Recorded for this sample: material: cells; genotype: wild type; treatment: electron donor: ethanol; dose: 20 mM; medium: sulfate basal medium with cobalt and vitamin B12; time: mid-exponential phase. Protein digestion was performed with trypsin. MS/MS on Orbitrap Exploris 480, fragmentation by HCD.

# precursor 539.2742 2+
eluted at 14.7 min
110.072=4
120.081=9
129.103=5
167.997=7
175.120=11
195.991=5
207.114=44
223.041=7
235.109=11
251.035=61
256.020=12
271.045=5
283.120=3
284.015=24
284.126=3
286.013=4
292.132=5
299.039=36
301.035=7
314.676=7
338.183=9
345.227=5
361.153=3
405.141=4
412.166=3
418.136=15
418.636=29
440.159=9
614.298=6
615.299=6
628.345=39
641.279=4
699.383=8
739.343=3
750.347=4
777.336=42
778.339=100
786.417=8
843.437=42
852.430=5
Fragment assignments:
- 175.120: y1
- 345.227: y3
- 628.345: y6
- 314.676: y6^2
- 699.383: y7
- 786.417: y8
- 843.437: y9
- 235.109: b2
- 292.132: b3
- 361.153: b4-H2O
- 207.114: a2
- 284.126: int(PAD)
- 120.081: imm(F)
Rank 1: SFGSAPADVAR (0.99)
Modified residues: none
Precursor error: +8.1 ppm
Precursor neutral mass: 1076.534 Da
Residues whose order the peaks leave open: S1-F2, P6-D8, V9-A10